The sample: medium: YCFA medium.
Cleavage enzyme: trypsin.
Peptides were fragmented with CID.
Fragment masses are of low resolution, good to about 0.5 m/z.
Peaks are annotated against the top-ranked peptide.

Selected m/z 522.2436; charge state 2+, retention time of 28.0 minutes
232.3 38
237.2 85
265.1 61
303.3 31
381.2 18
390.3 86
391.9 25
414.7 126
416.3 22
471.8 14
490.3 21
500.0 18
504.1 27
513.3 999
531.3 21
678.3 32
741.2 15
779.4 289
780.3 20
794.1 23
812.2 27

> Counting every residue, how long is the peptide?
The peptide is 9 residues long.

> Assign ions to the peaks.
y2+ +GR at 232.3, y3+ +A at 303.3, y4+ +L at 416.3, y5+ +D at 531.3, y6+ +M[+15.9949] at 678.3, y7+ +T at 779.4, y7++ at 390.3, b2+ +TY at 265.1, b6+ at 741.2, a2+ at 237.2, y7+ M+1 at 780.3

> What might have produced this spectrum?
1. TYTM[+15.9949]DLAGR - almost certain, 99%

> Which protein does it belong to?
Polyribonucleotide nucleotidyltransferase (pnp, A0A1M6CEG3, Butyrivibrio fibrisolvens), residues 4 to 12.